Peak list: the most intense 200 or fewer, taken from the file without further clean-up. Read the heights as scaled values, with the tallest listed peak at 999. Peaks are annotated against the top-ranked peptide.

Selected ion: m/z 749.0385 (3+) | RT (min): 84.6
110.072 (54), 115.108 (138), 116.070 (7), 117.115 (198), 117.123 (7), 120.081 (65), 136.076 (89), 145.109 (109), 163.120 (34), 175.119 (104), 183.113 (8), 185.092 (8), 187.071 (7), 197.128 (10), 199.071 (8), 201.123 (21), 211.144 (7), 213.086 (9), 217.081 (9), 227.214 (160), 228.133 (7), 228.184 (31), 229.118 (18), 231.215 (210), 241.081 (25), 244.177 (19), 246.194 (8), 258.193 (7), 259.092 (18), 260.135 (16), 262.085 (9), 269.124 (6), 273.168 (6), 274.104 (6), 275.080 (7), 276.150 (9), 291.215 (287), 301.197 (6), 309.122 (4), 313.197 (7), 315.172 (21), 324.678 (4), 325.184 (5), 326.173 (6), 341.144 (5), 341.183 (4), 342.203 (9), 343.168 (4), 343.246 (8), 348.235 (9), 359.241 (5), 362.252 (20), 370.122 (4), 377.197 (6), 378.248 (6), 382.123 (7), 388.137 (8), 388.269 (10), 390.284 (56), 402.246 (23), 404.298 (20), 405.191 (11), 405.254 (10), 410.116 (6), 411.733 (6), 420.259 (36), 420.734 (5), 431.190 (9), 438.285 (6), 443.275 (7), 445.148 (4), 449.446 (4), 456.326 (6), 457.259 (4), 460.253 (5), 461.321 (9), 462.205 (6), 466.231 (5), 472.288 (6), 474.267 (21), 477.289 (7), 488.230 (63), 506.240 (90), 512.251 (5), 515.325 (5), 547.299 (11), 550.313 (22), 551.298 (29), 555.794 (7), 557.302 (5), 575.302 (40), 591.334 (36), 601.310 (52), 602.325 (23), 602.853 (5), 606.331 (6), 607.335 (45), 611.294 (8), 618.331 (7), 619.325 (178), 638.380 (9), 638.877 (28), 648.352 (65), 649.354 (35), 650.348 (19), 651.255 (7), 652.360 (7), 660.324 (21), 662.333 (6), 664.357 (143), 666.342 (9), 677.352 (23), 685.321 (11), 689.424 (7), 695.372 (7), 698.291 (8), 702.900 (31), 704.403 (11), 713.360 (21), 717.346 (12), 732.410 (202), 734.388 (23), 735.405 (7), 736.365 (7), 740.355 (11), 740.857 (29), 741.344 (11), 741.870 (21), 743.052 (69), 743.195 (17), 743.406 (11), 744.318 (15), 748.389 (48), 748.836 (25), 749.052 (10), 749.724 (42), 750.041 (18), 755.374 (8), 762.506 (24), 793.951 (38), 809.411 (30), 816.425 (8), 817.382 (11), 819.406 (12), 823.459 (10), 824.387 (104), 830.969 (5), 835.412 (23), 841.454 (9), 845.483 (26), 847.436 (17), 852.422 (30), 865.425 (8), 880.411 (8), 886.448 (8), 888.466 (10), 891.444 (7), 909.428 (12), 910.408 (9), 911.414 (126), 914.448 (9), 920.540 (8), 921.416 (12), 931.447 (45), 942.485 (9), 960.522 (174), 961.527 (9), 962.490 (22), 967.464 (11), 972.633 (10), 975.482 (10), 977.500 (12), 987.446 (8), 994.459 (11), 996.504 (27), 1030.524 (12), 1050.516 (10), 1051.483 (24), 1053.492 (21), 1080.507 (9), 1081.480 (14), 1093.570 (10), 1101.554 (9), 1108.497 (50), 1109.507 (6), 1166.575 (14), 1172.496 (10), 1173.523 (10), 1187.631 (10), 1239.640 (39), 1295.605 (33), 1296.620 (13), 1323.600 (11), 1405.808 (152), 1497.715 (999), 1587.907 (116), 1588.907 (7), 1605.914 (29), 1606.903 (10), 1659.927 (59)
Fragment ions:
| m/z | ion |
|---|---|
| 115.11 | reporter |
| 117.12 | reporter |
| 117.12 | reporter |
| 145.11 | cleaved tag |
| 228.13 | internal IGG |
| 262.09 | internal GGM[Oxidation] |
| 275.08 | internal C[Carbamidomethyl]GG |
| 276.15 | b1 |
| 291.22 | y1 |
| 342.20 | internal LLD |
| 377.20 | a2 |
| 390.28 | y2 |
| 405.19 | b2 |
| 488.23 | b3-H2O |
| 506.24 | b3 |
| 550.31 | y3 |
| 601.31 | b4-H2O |
| 607.34 | y4 |
| 619.33 | b4 |
| 664.36 | y5 |
| 732.41 | b5 |
| 824.39 | y6 |
| 845.48 | b6 |
| 911.41 | y7 |
| 960.52 | b7 |
| 961.53 | b7 isotope |
| 994.46 | y8-CH4SO |
| 1051.48 | y9-CH4SO |
| 1108.50 | y10-CH4SO |
| 1109.51 | y10-CH4SO isotope |
| 1172.50 | y10 |
| 1187.63 | b10 |
Top candidate: [iTRAQ4plex]-METLLLDIGGM[Oxidation]SC[Carbamidomethyl]GGC[Carbamidomethyl]VK[iTRAQ4plex]
Conf.: confident
Mods: an iTRAQ 4-plex tag on the N-terminus, oxidation on M11, carbamidomethylation on C13, carbamidomethylation on C16 and an iTRAQ 4-plex tag on K18
Monoisotopic mass: 2244.0866 Da
Explained intensity: 34%
Bond coverage: 16 of 17
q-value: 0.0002
Source protein: Copper chaperone CopZ (copZ, A0A1D3IFR9)
Protein positions: 1-18
Organism: Neisseria gonorrhoeae
Order taken from the database: none

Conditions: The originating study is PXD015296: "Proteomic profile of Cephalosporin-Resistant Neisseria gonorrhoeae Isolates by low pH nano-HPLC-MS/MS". Species of origin: Neisseria gonorrhoeae. Cells grown 20 h on GC agar, lysed in urea/SDS with sonication, reduced, alkylated, acetone-precipitated, trypsin-digested, iTRAQ 4plex labelled and pooled; high-pH RP fractionation into 12 fractions; nano-LC C18 on Q Exactive. Experimental condition: material: cells; medium: GC agar; time: 20 h growth; extract: whole-cell lysate, tryptic peptides; itraq channels: reference strain ATCC 49226 (114) and three cephalosporin-resistant clinical isolates (115, 116, 117). Protein cleavage by trypsin. Source instrument: Q Exactive.